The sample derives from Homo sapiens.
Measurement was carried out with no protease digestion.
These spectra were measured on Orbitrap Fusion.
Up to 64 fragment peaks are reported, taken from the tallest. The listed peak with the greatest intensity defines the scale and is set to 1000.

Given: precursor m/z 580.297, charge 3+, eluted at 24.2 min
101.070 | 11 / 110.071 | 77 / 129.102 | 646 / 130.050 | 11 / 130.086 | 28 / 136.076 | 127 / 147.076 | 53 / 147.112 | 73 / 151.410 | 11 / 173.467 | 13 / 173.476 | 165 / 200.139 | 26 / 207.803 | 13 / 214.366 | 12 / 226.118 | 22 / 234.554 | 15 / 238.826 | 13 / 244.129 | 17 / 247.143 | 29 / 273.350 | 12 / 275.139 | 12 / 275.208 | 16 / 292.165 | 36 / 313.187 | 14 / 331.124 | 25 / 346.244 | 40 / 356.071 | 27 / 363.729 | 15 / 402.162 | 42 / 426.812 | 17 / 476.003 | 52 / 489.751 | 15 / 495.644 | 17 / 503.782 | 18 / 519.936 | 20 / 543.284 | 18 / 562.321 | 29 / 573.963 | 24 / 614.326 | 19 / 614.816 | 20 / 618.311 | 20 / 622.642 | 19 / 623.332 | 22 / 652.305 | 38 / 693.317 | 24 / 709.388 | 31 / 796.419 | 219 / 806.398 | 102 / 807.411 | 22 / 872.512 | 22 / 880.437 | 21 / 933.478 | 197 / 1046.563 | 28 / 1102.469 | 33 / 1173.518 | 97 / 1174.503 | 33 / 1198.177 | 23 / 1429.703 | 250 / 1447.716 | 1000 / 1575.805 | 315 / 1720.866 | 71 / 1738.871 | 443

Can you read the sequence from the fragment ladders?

Precursor record: m/z 580.297 | charge 3+ | neutral mass 1737.869 Da.

Starting from water plus a proton (19.018), the y series reads from the C-terminus:
y1 147.112: +128.094 = K
y2 275.208: +128.096 = K
y3 346.244: +71.036 = A
y5 562.321: +216.077 = possibly C + L/I, or D + T, or E + S (order not shown)
y6 709.388: +147.067 = F
y7 796.419: +87.031 = S
y8 933.478: +137.059 = H
y9 1046.563: +113.085 = L/I
y? 1447.716: +401.153 = a gap that this step does not resolve
y? 1575.805: +128.089 = K
Last y ion to MH+: 163.07 = Y

b ladder, starting at 1.007 for a proton, read from the N-terminus:
b2 292.165: +291.158 = possibly K + Y (order not shown)
b? 693.317: +401.152 = a gap that this step does not resolve
b? 806.398: +113.081 = L/I

That gives YK(401.152 Da)LHSF(216.077 Da)AKK; these steps do not settle the rest. Leu and Ile weigh the same, so both are written L.

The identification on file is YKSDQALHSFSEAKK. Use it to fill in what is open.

401.152 Da is SDQA, whose residues add up to 401.155.
216.077 Da is SE, whose residues add up to 216.075.
The whole peptide comes to 1737.869 Da, against 1737.869 measured.

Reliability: very high, 99%
Fragment annotation:
1447.72,y13
129.10,y1-H2O
1738.87,parent
1575.81,y14
1429.70,y13-H2O
796.42,y7
933.48,y8
136.08,Imm-Y
806.40,b7
110.07,Imm-H
147.11,y1
402.16,int(SDQA)
346.24,y3
292.17,b2
709.39,y6
562.32,y5
1046.56,y9
130.09,y1-NH3
200.14,int(AK)
331.12,int(SDQ)
693.32,b6
623.33,y11++
614.82,y11-NH3++
614.33,y11-H2O++
275.21,y2
313.19,int(QAL)
275.14,b2-NH3
101.07,Imm-Q